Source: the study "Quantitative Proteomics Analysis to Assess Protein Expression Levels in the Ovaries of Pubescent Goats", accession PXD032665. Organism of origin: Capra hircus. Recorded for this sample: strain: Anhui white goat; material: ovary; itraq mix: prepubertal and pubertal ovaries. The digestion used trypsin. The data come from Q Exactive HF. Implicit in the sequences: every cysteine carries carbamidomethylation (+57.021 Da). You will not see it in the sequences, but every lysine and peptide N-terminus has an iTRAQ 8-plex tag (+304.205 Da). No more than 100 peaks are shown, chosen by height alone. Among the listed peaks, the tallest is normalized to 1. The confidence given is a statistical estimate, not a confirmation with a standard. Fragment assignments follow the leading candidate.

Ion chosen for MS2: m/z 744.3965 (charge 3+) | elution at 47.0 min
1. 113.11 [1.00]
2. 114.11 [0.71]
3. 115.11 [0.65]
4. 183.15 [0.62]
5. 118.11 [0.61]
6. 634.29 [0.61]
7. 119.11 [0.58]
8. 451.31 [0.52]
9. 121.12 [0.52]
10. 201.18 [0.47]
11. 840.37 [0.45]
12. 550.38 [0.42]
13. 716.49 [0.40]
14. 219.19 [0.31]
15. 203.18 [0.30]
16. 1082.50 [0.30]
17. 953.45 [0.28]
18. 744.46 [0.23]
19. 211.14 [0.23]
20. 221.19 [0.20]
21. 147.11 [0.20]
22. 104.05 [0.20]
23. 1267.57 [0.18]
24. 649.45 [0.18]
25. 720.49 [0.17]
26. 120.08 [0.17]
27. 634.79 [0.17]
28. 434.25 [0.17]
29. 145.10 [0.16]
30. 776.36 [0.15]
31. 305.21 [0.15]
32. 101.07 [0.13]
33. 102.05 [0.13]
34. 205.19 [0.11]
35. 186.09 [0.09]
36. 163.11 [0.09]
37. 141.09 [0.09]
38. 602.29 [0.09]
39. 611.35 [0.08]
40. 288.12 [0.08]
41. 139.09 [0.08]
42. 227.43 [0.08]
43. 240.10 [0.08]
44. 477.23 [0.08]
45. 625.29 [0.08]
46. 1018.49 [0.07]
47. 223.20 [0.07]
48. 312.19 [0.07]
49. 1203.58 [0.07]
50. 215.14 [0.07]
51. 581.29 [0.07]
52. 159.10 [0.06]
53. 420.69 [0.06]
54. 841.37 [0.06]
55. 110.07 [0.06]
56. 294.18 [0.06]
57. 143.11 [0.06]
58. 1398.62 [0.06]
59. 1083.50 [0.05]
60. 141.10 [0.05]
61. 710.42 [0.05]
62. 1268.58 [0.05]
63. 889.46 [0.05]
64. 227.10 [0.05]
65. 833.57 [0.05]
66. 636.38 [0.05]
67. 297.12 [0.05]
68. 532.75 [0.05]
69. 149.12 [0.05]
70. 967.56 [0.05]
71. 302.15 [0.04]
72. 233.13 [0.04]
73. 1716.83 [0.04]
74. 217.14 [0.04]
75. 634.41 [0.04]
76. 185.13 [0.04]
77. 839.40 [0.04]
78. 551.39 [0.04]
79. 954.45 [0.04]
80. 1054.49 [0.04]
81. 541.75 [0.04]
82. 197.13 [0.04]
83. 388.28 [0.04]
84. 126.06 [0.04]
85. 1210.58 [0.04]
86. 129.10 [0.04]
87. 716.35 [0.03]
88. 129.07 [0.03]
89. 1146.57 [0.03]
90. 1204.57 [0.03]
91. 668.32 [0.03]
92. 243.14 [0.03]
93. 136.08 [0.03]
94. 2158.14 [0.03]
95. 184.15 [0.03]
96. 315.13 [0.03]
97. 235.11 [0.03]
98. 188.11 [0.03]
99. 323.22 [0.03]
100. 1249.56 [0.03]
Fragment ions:
y1 +K: 451.31
y2 +V: 550.38
y3 +V: 649.45
y4 +A: 720.49
y5 +L: 833.57
b1 +E: 434.25
b2 +M[+15.9949]: 581.29
b3 +S: 668.32
b5 +GD: 840.37
b6 +L: 953.45
b7 +E: 1082.50
b9 +QG: 1267.57
b10 +M: 1398.62
b5-CH4SO: 776.36
b7-CH4SO: 1018.49
b9-CH4SO: 1203.58
b9-H2O: 1249.56
int. EQG-H2O: 297.12
int. GML: 302.15
int. EQG: 315.13
imm. Q: 101.07
imm. E: 102.05
imm. M: 104.05
intact tag: 305.21
reporter ion: 113.11
reporter ion: 114.11
reporter ion: 115.11
reporter ion: 118.11
reporter ion: 119.11
reporter ion: 121.12
y2 isotope: 551.39
b5 isotope: 841.37
b6 isotope: 954.45
b7 isotope: 1083.50
b9-CH4SO isotope: 1204.57
b9 isotope: 1268.58
Proposed peptide: EM[+15.9949]SGDLEQGMLAVVK 0.99
Molecular formula: C81[13C]14H163N23[15N]2O31S2
Calculated monoisotopic mass: 2230.1799 Da
Error: -5.5 ppm
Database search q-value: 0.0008
Neutral mass: 2230.168 Da
Residues the ladder does not order: G4-D5, Q8-G9